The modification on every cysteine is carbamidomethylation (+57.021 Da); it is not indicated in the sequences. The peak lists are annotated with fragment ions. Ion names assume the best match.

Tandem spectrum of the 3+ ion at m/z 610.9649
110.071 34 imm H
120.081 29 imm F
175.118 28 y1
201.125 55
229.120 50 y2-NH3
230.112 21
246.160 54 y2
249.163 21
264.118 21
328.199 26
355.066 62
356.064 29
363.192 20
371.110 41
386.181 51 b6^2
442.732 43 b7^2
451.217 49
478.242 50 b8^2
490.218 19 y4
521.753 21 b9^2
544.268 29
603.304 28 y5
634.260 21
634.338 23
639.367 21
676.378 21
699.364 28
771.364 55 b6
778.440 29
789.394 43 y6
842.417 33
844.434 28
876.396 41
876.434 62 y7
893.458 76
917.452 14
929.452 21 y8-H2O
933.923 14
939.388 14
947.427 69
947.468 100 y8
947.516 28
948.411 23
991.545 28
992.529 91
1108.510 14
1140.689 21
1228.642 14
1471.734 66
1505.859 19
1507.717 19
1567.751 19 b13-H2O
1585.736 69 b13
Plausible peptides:
1) RDTFNHLASWLEDAR | 99%
PTMs: none
Monoisotopic mass: 1829.8809 Da
Mass error: -4.4 ppm
Cleavages seen: 8 of 14
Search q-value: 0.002
Neutral mass: 1829.873 Da
Order not shown by the fragments: R1-H6, E12-D13

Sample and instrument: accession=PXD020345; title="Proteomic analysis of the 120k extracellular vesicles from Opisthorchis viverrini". Sample from Opisthorchis viverrini. Sample details: material: 120k extracellular vesicles from adult worm excretory/secretory products; medium: RPMI 1640 with 1% glucose; extract: intravesicular cargo proteins (sonication release); fraction: gel slice 5. Peptides were generated by digestion with trypsin. These spectra were measured on TripleTOF 6600.